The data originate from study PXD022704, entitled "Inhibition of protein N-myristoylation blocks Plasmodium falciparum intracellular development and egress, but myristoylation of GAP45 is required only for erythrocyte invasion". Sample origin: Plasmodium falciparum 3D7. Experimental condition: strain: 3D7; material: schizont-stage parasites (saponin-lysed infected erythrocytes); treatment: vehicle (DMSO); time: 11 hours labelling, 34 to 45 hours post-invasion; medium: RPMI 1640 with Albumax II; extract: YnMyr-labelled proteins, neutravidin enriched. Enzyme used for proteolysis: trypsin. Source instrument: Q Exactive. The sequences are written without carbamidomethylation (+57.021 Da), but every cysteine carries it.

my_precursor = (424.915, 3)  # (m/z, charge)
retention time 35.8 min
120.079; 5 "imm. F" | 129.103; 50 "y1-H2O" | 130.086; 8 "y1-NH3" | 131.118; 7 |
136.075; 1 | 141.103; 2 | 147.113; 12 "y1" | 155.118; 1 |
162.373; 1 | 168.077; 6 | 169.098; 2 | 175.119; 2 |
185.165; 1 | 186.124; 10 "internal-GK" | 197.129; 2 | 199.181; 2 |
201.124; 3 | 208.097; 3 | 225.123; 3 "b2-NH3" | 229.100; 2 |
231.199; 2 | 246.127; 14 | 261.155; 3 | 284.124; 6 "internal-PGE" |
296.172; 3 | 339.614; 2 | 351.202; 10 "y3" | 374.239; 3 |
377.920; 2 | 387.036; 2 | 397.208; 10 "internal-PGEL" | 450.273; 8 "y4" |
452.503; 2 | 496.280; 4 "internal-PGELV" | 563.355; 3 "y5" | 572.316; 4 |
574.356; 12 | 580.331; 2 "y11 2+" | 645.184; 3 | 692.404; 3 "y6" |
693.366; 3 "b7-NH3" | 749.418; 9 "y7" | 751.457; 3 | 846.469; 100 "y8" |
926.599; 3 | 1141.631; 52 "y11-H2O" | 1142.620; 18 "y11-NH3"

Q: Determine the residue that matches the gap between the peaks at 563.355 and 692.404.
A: With a residue mass of 129.043, glutamate (E) matches the gap of 129.049.

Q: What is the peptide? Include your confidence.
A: IQGKPGELVGFK
Estimated confidence: confident

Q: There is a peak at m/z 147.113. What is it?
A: m/z: 147.113 | Ion: y1 | Description: the last residue (K), charge 1+

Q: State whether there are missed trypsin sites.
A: Count: 0.